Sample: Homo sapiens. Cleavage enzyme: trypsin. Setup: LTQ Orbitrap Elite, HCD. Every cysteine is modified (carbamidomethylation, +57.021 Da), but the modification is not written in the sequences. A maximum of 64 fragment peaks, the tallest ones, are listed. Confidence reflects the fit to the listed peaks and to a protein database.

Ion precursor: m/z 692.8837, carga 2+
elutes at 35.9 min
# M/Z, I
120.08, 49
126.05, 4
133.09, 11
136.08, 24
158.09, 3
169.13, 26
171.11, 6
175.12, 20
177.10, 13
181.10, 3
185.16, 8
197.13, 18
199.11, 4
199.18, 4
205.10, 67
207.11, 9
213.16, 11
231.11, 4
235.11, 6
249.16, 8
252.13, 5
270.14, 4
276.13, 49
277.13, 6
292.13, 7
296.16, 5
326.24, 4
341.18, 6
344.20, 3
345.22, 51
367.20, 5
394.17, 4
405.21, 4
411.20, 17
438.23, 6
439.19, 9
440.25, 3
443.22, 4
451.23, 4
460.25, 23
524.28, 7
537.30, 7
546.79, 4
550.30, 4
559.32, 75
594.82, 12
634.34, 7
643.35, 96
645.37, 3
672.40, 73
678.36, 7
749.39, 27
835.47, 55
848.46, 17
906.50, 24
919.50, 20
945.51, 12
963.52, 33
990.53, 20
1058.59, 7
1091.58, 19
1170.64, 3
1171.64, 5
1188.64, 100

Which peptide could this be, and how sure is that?
VPPTAAVAQVFER
Posterior probability: 0.99

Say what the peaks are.
y11 1188.64 | y12^2 643.35 | b9 835.47 | immonium F 120.08 | y6 749.39 | a2 169.13 | y8^2 460.25 | y8 919.50 | y1 175.12 | y9 990.53 | y10 1091.58 | b2 197.13 | y7 848.46 | y11^2 594.82 | y5 678.36 | y12-18^2 634.34 | b6 537.30 | internal-PTAA 341.18 | internal-AV 171.11 | internal-PPTA 367.20 | internal-PTA-18 252.13 | internal-PPT 296.16 | y4 550.30 | y3 451.23 | internal-PTA 270.14 | y1-17 158.09 | internal-PTAAV 440.25
Likely interfering peptide: VIIIGSGVSGLAAAR, 2+, precursor 692.42. Ions: b2 213.16 | b3 326.24 | y7 645.37 | y11 945.51 | y12 1058.59